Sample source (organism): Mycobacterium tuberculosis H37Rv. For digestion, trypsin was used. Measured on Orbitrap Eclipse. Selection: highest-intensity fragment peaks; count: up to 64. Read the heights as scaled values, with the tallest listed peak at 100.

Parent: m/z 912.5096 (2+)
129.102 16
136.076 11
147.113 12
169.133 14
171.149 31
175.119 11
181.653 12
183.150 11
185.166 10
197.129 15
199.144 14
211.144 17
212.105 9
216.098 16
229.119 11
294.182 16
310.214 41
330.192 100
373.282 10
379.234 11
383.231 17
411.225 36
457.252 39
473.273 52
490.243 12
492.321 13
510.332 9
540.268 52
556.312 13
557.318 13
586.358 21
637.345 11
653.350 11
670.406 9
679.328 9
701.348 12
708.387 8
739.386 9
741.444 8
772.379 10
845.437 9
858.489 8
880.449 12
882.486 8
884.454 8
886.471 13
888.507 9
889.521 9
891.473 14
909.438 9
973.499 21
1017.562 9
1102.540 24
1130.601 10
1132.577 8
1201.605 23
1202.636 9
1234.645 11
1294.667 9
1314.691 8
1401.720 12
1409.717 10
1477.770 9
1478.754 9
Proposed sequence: LPVISLVESGGADLPTQK - 99%
Modifications: none
Theoretical neutral mass: 1823.0040 Da
Precursor error: +0.3 ppm
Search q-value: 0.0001
Measured neutral mass: 1823.005 Da
Stretches of unproven order: L1-P2, G10-D13, P15-Q17
Peaks accounted for:
m/z 129.102: y1-18
m/z 147.113: y1
m/z 183.150: a2
m/z 211.144: b2
m/z 310.214: b3
m/z 473.273: y4
m/z 492.321: b5-18
m/z 510.332: b5
m/z 586.358: y5
m/z 886.471: y9
m/z 973.499: y10
m/z 1102.540: y11
m/z 1201.605: y12
m/z 1314.691: y13
m/z 1401.720: y14